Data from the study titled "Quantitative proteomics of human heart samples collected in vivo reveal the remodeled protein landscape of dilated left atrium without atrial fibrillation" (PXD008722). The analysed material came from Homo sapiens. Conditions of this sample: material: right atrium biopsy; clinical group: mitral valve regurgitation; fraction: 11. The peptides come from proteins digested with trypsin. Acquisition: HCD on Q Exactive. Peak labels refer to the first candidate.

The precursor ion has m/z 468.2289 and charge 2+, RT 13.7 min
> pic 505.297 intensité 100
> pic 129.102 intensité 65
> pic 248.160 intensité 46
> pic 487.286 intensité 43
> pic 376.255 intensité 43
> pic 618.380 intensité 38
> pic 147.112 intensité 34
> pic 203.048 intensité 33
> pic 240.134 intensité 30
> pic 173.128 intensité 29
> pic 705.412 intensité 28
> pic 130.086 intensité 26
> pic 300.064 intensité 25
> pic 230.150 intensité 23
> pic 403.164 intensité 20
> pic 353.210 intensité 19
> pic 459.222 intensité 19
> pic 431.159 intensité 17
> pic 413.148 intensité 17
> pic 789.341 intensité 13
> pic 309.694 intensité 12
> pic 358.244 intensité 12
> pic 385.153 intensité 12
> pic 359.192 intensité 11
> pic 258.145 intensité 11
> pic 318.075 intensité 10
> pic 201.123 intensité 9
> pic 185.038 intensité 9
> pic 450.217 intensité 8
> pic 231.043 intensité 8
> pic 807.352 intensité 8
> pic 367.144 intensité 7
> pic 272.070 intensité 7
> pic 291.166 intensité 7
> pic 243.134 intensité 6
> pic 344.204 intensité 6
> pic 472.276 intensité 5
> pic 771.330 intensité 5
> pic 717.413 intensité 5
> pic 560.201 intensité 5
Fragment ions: 505.297 [y4] | 129.102 [y1-H2O] | 248.160 [y2] | 487.286 [y4-H2O] | 376.255 [y3] | 618.380 [y5] | 147.112 [y1] | 203.048 [a2] | 240.134 [int. EK-H2O] | 173.128 [int. SL-CO] | 705.412 [y6] | 130.086 [y1-NH3] | 300.064 [b3-H2O] | 230.150 [y2-H2O] | 403.164 [a4] | 353.210 [y6^2] | 459.222 [precursor-H2O^2] | 431.159 [b4] | 413.148 [b4-H2O] | 789.341 [b7] | 309.694 [y5^2] | 358.244 [y3-H2O] | 359.192 [int. EKT] | 258.145 [int. EK] | 318.075 [b3] | 201.123 [int. SL] | 231.043 [b2] | 243.134 [int. LE] | 344.204 [y6-H2O^2] | 472.276 [int. LEKT] | 771.330 [b7-H2O] | 560.201 [b5]
Rank 1: C[Pyro-carbamidomethyl]SSLEKTK
Match confidence: 75%